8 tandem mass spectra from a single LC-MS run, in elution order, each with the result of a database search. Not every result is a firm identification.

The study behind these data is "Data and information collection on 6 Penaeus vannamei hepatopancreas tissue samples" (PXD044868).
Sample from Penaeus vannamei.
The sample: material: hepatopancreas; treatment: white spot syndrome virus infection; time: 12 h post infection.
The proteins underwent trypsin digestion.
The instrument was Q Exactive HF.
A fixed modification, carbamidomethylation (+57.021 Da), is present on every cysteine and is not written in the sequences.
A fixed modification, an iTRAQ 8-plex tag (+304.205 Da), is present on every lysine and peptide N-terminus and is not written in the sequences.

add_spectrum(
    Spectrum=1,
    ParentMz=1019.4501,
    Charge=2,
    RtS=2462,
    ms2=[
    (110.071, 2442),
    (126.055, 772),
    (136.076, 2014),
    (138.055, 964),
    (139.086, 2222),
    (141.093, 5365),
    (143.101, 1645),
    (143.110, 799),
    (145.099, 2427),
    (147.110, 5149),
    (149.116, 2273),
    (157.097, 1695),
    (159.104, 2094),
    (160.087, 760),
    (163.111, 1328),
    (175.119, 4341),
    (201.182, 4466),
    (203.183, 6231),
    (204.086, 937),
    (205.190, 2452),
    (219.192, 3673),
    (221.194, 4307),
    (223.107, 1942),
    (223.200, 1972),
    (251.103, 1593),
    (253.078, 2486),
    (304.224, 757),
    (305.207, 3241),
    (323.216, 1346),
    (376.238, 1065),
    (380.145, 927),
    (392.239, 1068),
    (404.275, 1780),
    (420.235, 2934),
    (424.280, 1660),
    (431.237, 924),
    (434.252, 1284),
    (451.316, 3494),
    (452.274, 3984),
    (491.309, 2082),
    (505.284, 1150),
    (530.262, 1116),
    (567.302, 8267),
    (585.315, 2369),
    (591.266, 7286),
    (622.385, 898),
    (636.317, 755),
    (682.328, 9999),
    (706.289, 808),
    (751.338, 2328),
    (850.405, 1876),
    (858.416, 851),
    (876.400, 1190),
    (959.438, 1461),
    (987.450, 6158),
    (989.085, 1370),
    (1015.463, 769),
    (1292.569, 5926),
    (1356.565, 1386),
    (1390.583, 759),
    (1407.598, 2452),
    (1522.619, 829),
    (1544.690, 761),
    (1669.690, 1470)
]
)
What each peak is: 175.119 -> y_1; 424.280 -> a_1; 431.237 -> y_4; 452.274 -> b_1; 567.302 -> b_2; 591.266 -> y_5; 682.328 -> b_3; 706.289 -> y_6; 876.400 -> y_8; 959.438 -> y_9-64; 987.450 -> precursor-64^2; 1015.463 -> b_6; 1292.569 -> y_12-64; 1356.565 -> y_12; 1407.598 -> y_13-64; 1522.619 -> y_14-64
Leading candidate: FDN[Deamidated]GFEM[Oxidation]GLDCANAR (99%)
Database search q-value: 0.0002 | Source protein: Lipocalin/cytosolic fatty-acid binding domain-containing protein (C7M84_008704, A0A3R7QN91)

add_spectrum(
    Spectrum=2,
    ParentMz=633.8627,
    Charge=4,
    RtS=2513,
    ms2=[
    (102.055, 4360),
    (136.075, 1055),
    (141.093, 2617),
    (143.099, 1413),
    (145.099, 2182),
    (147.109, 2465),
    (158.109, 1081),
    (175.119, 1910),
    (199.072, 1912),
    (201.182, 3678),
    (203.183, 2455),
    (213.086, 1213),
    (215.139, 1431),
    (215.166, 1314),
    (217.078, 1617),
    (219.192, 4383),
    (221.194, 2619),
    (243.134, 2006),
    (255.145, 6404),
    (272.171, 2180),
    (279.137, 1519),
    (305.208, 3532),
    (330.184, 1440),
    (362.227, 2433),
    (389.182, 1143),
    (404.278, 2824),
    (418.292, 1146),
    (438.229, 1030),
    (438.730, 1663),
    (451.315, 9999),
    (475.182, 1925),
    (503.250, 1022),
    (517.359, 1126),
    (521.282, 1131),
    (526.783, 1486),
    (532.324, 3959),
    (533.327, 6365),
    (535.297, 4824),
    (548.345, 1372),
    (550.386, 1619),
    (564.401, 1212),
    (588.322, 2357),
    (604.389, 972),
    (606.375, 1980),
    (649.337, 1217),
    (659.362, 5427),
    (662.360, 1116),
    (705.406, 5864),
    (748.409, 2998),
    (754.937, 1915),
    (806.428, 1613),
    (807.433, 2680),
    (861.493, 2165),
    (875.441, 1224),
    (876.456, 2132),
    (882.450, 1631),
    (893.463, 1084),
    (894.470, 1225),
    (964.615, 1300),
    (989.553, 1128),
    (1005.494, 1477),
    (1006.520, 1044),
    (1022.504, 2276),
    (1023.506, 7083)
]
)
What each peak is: 102.055 -> Imm-E; 305.208 -> intact tag; 404.278 -> b_1; 451.315 -> y_1; 517.359 -> b_2; 550.386 -> y_2; 604.389 -> b_3; 705.406 -> b_7^2; 754.937 -> b_8^2
Leading candidate: VLSEEKDVPDFDVK (99%)
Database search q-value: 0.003 | Source protein: CHK kinase-like domain-containing protein (C7M84_008913, A0A423T8E2)

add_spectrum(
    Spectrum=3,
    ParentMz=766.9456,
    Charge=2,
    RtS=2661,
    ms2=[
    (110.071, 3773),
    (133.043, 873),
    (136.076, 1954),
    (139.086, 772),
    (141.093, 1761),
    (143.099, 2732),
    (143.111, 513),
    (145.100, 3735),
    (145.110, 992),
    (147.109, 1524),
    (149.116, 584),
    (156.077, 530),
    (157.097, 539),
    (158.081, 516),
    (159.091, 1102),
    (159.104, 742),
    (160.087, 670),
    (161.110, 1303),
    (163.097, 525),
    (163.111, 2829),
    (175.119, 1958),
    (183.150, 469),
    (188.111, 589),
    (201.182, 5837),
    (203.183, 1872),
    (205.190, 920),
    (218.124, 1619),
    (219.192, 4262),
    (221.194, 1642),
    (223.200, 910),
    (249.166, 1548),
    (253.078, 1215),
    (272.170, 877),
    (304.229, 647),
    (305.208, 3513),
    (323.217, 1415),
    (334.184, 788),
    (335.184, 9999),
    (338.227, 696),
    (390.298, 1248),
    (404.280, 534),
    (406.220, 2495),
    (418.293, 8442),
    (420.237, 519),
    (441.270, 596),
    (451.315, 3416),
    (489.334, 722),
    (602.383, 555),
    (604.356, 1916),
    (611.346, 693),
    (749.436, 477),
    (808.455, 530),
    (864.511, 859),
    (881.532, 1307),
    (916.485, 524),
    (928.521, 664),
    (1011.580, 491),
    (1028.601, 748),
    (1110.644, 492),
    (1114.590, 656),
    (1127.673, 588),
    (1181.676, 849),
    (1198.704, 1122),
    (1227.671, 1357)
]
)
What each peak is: 133.043 -> Imm-C(cam); 390.298 -> a_1; 418.293 -> b_1; 451.315 -> y_1; 489.334 -> b_2; 604.356 -> b_3; 611.346 -> y_2; 808.455 -> b_5; 928.521 -> y_5; 1114.590 -> y_7
Leading candidate: IADFGLCK with an M+1 precursor (99%)
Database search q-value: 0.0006

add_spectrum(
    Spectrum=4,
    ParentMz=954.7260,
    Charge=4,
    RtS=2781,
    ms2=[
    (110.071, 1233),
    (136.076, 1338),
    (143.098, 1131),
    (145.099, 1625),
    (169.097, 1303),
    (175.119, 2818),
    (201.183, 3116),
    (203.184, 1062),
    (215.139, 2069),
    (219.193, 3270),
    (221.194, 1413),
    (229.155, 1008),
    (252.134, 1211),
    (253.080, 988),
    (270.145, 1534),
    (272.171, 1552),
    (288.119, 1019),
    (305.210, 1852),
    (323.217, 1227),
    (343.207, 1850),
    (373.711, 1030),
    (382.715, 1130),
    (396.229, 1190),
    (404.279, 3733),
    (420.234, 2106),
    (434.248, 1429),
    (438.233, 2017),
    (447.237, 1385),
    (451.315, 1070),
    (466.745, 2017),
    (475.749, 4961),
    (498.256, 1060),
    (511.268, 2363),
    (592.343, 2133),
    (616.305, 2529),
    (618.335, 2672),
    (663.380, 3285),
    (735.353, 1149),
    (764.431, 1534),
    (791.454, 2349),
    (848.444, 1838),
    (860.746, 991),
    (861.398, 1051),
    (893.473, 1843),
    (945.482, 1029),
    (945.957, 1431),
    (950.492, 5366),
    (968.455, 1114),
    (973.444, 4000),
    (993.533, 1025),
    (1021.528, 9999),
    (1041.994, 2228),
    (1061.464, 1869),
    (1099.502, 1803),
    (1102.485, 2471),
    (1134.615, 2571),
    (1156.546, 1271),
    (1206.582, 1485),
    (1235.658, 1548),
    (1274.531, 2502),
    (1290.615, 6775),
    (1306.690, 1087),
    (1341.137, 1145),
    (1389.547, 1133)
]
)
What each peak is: 169.097 -> internal PA; 175.119 -> y_1; 215.139 -> internal LT; 252.134 -> internal TPA-18; 270.145 -> internal TPA; 272.171 -> y_2; 288.119 -> internal TEG; 305.210 -> intact tag; 343.207 -> y_3; 404.279 -> b_1; 498.256 -> internal PATLD; 592.343 -> b_3; 616.305 -> y_6; 663.380 -> b_4; 764.431 -> b_5; 860.746 -> y_21^3; 893.473 -> b_6; 950.492 -> b_7; 968.455 -> y_15^2; 973.444 -> y_9; 993.533 -> a_8; 1021.528 -> b_8; 1041.994 -> y_16^2; 1099.502 -> y_17^2; 1102.485 -> y_10; 1134.615 -> b_9; 1235.658 -> b_10; 1274.531 -> y_12; 1290.615 -> y_21^2; 1341.137 -> y_22^2; 1389.547 -> y_13
Leading candidate: VGMATEGALTPATLDFNKDGDEPMEGSEAPR with an M+1 precursor (99%)
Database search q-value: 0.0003

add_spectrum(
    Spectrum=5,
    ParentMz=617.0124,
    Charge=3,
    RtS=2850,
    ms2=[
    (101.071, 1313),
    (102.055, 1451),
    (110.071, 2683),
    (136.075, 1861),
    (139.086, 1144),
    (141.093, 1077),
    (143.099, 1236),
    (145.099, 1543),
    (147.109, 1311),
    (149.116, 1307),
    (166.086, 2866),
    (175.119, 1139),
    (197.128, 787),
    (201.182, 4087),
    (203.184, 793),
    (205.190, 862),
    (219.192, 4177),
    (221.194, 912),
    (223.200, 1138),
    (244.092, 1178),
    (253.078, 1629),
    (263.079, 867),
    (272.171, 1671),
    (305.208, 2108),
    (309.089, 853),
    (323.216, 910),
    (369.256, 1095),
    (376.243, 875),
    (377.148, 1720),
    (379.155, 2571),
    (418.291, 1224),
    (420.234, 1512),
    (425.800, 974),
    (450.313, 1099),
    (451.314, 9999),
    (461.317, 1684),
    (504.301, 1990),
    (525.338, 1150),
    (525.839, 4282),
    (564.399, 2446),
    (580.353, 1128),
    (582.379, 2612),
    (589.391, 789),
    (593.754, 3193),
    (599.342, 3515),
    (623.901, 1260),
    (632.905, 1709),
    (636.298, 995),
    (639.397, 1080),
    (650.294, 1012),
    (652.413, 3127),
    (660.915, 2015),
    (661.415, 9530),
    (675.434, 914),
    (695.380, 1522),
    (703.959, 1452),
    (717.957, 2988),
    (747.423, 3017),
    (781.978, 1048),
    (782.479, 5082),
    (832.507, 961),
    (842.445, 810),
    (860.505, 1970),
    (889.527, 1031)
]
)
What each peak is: 102.055 -> Imm-E; 305.208 -> intact tag; 451.314 -> y_1; 580.353 -> y_2; 695.380 -> y_3; 747.423 -> b_6; 832.507 -> a_7; 842.445 -> y_4; 860.505 -> b_7
Leading candidate: GLGTGGLFFDEK (80%)

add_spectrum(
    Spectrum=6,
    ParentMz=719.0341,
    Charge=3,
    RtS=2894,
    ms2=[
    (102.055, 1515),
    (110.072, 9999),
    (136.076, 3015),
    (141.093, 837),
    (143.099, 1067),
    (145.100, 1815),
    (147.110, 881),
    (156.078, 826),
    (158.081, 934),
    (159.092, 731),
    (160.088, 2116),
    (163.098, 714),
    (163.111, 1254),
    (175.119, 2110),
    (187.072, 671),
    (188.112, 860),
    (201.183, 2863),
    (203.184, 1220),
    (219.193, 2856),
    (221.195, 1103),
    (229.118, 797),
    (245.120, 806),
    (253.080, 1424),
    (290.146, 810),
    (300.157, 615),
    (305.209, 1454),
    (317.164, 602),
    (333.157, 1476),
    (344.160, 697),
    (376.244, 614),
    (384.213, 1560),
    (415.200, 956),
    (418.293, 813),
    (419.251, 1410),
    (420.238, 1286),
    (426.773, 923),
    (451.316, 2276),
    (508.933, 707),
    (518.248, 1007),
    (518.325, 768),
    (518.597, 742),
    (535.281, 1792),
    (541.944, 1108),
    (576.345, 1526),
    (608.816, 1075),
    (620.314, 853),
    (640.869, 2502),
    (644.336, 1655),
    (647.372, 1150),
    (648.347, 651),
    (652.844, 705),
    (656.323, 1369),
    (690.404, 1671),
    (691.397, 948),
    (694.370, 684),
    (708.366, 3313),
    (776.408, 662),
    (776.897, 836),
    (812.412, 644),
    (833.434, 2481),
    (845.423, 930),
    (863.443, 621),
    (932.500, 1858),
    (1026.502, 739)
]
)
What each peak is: 102.055 -> Imm-E; 110.072 -> Imm-H; 300.157 -> internal AID; 419.251 -> b_1; 518.325 -> b_2; 535.281 -> b_7^2; 608.816 -> b_8^2; 644.336 -> b_9^2; 647.372 -> b_3; 708.366 -> b_10^2; 776.897 -> b_11^2; 812.412 -> b_12^2; 833.434 -> b_5; 932.500 -> b_6
Leading candidate: NVEGEVHFAQHAIDDLG (99%)
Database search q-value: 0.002 | Source protein: Putative dystrophin, isoforms A/C/F/G/H isoform X7 (C7M84_023128, A0A3R7MR35)

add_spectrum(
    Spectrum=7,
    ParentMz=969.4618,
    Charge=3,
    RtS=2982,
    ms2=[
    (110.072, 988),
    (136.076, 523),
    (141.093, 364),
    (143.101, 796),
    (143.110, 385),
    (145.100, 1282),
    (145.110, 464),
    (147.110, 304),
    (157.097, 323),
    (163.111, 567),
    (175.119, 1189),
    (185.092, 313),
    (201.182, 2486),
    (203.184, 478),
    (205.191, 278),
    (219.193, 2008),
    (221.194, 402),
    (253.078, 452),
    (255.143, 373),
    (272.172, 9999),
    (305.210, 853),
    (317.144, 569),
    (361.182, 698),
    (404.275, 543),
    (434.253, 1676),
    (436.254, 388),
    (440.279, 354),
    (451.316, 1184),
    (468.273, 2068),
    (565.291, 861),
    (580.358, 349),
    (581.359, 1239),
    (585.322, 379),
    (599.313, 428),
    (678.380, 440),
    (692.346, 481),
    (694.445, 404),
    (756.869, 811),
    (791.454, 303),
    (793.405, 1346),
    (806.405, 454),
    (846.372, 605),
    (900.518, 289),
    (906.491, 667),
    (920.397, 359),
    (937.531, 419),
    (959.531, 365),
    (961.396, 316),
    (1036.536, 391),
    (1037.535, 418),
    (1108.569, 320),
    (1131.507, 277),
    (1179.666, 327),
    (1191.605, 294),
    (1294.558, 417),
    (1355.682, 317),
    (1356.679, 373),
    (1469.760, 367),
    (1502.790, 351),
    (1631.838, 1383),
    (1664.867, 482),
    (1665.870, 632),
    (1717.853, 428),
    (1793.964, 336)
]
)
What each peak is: 110.072 -> Imm-H; 136.076 -> Imm-Y; 175.119 -> y_1; 305.210 -> intact tag; 361.182 -> y_3; 436.254 -> b_1; 565.291 -> b_2; 599.313 -> b_8^2; 678.380 -> b_3; 692.346 -> b_10^2; 756.869 -> b_11^2; 793.405 -> b_4; 806.405 -> b_12^2; 846.372 -> y_7; 906.491 -> b_5; 961.396 -> y_8; 1131.507 -> y_10; 1294.558 -> y_11
Leading candidate: MEIDLPGHADEVYAVDWSPDGER with an M+1 precursor (99%)
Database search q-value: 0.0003

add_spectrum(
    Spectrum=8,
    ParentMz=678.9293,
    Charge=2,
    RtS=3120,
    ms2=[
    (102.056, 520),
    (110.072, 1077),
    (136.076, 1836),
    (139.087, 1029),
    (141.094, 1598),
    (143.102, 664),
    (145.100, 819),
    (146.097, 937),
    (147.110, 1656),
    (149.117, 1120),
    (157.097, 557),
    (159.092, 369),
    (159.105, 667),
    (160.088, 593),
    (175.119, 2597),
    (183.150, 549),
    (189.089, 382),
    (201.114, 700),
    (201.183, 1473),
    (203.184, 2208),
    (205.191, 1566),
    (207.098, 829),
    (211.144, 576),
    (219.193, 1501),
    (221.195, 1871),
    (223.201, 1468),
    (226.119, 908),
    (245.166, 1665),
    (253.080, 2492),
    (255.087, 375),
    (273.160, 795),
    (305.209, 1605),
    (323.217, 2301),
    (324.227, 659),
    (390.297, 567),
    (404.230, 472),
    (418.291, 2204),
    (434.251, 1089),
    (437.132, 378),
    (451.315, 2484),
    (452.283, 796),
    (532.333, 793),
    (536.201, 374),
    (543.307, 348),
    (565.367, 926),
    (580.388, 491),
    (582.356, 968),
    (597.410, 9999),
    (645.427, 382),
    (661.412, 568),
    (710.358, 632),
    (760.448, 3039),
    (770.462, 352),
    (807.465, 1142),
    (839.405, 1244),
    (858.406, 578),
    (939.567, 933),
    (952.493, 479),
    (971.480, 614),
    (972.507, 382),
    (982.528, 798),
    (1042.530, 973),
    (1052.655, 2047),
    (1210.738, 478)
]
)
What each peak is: 175.119 -> y_1; 324.227 -> internal PLL; 390.297 -> a_1; 418.291 -> b_1; 532.333 -> b_2; 580.388 -> y_5-17; 597.410 -> y_5; 645.427 -> b_3; 760.448 -> b_4; 939.567 -> y_8
Leading candidate: LNLDPLLVR (95%)
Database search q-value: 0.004